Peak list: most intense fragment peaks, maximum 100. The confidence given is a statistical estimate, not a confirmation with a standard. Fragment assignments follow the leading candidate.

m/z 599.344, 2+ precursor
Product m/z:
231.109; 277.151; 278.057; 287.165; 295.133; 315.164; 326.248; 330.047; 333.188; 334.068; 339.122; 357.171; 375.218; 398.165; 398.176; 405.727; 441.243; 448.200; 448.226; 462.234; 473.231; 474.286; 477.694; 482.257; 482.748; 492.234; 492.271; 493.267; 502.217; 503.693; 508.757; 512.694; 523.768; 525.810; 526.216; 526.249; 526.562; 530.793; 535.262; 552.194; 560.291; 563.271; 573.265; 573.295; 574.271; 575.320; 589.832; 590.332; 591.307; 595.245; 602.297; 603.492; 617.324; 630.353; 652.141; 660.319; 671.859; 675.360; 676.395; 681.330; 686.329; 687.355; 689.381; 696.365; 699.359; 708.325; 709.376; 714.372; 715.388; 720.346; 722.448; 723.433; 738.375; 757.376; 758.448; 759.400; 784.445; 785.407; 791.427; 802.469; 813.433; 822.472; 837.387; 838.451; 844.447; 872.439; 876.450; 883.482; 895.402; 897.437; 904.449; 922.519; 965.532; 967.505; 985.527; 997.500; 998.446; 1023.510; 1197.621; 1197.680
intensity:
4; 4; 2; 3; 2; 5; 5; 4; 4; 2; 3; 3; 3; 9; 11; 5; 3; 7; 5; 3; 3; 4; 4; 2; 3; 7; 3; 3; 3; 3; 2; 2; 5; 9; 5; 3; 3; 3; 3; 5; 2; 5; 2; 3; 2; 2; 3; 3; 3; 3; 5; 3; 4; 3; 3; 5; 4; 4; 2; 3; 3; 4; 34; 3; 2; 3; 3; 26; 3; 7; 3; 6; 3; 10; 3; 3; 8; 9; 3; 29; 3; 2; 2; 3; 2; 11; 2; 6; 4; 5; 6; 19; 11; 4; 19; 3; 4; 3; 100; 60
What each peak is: y(3) +DLK 375.218; y(6) +AGN 617.324; y(7) +P 714.372; y(8) +A 785.407; y(9) +S 872.439; y(10) +I 985.527; y(10)(2+) 493.267; b(3) +VII 326.248; y(7)-18 696.365; y(10)-18 967.505; p-18(2+) 590.332; p 1197.680
Candidate: VIISAPAGNDLK, 80%

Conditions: Peptides were produced with trypsin as the protease.